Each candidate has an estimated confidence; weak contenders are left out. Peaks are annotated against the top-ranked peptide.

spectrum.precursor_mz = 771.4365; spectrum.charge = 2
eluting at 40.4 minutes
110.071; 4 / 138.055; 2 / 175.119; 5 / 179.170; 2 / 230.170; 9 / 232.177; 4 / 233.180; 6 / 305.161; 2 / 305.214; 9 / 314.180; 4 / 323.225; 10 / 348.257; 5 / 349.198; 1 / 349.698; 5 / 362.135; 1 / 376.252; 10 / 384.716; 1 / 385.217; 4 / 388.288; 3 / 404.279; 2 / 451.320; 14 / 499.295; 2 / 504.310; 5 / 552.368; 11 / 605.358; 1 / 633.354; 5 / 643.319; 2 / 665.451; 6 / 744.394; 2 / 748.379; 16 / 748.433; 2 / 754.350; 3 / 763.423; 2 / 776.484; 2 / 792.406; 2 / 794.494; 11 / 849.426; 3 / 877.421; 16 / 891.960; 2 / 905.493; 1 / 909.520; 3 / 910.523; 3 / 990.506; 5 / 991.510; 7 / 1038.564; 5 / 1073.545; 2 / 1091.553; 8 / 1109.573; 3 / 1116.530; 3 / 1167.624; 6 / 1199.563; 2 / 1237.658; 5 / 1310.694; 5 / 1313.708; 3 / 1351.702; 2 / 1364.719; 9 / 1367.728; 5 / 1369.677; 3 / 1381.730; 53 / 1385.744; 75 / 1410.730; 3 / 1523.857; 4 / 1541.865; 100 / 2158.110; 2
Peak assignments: {"y1 +K[TMTpro]": 451.32, "y2 +T": 552.37, "y3 +L": 665.45, "y4 +E": 794.49, "y5 +D": 909.52, "y6 +E": 1038.56, "b1 +[TMTpro]-A": 376.25, "b2 +Q": 504.31, "b3 +E": 633.35, "b4 +D": 748.38, "b5 +E": 877.42, "b6 +L": 990.51, "b7 +T": 1091.55, "y4-H2O": 776.48, "b7-H2O": 1073.55, "a1": 348.26, "a3": 605.36, "a5": 849.43, "parent": 1541.87, "cleaved tag": 305.21, "y5 isotope": 910.52}
Putative peptide: [TMTpro]-AQEDELTK[TMTpro] (high)
Intensity explained: 47%
Backbone bonds with an ion: 7 of 7
Protein match: Formin 1 (Fmn1, D4A4Y9)
Location: 1108-1115
Species: Rattus norvegicus
Observed mass: 1540.858 Da
Stretches of unproven order: none

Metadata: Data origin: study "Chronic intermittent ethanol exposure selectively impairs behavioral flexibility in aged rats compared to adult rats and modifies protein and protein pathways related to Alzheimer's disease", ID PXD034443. Sample: Rattus norvegicus. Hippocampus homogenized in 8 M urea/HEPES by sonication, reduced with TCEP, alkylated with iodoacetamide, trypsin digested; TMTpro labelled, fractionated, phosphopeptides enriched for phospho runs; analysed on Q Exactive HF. Conditions of this sample: material: hippocampus; time: aged (70 weeks old at start); tmt mix: ethanol gavage and water gavage rats; fraction: 14. The digesting enzyme was trypsin. Instrument | Q Exactive HF.